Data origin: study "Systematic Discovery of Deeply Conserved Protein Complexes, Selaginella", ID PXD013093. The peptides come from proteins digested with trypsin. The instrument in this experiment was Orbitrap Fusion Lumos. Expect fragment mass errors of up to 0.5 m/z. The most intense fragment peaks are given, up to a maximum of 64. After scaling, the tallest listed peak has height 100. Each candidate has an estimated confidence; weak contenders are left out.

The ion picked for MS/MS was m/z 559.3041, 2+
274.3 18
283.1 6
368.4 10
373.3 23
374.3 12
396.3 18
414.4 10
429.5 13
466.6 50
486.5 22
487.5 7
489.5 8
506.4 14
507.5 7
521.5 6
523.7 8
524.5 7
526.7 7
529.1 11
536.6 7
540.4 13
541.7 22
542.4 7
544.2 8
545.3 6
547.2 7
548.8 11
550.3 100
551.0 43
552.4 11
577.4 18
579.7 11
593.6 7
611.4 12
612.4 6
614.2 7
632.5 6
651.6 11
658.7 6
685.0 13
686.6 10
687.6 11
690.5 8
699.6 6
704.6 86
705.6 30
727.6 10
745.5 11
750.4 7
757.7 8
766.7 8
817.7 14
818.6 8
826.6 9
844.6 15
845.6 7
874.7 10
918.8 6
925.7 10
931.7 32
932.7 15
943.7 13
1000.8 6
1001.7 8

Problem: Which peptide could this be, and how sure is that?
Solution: ADGGLW[Dioxidation]LVVR
Probability correct: 0.90

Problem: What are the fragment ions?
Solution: 274.3 is y2 +VR | 373.3 is y3 +V | 486.5 is y4 +L | 704.6 is y5 +W[Dioxidation] | 817.7 is y6 +L | 874.7 is y7 +G | 931.7 is y8 +G | 466.6 is y8²⁺ | 414.4 is b5 | 632.5 is b6 +W[Dioxidation] | 745.5 is b7 +L | 844.6 is b8 +V | 943.7 is b9 +V | 687.6 is y5-NH3 | 727.6 is b7-H2O | 826.6 is b8-H2O | 925.7 is b9-H2O | 550.3 is precursor-H2O²⁺ | 487.5 is y4 13C | 705.6 is y5 13C | 818.6 is y6 13C | 845.6 is b8 13C | 932.7 is y8 13C

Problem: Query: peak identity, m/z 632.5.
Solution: The ion observed at m/z 632.5 is b6. It represents the first 6 residues (ADGGLW), charge 1+.